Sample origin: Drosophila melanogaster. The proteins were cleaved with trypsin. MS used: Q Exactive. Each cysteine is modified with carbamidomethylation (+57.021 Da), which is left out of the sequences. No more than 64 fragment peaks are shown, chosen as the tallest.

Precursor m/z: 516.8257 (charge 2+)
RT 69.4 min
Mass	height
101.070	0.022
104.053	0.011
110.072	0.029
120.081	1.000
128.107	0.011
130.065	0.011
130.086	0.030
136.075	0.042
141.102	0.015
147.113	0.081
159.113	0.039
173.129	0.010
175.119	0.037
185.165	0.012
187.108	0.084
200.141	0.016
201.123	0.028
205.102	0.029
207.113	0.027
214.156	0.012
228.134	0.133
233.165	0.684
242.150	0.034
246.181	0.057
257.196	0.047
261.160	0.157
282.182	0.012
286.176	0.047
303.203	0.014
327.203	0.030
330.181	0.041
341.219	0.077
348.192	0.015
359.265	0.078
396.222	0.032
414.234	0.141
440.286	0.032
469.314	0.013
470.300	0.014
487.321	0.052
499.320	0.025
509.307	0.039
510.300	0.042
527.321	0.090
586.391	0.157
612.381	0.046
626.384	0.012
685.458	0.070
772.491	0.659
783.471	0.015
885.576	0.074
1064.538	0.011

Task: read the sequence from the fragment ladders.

Precursor m/z 516.8257, charge 2+, neutral mass 1031.637 Da.

y-ion series, C-terminus onward, starting at 19.018 (water plus a proton):
y1 147.113: +128.095 = K
y2 246.181: +99.068 = V
y3 359.265: +113.084 = L/I
y4 487.321: +128.056 = Q
y5 586.391: +99.070 = V
y6 685.458: +99.067 = V
y7 772.491: +87.033 = S
y8 885.576: +113.085 = L/I
Taking the last y ion from MH+ leaves 147.07 = F

b series (read from the N-terminus; start 1.007, a proton):
b2 261.160: +260.153 = a gap consistent with F + L/I
b3 348.192: +87.032 = S

The matched peptide reads FLSVVQIVK and has a calculated mass of 1031.638 Da. Note that the steps do not separate L from I.

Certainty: 0.99
Assigned peaks:
120.081: immonium F
233.165: a2
772.491: y7
586.391: y5
261.160: b2
414.234: int. SVVQ
228.134: int. VQ
187.108: int. SV
147.113: y1
359.265: y3
341.219: int. VQI
885.576: y8
685.458: y6
246.181: y2
487.321: y4
286.176: int. SVV
330.181: b3-H2O
159.113: int. SV-CO
242.150: int. QI
440.286: int. VVQI
327.203: int. VVQ
130.086: y1-NH3
201.123: int. LS
101.070: immonium Q
200.141: int. VQ-CO
348.192: b3
470.300: y4-NH3
469.314: y4-H2O
214.156: int. QI-CO
173.129: int. LS-CO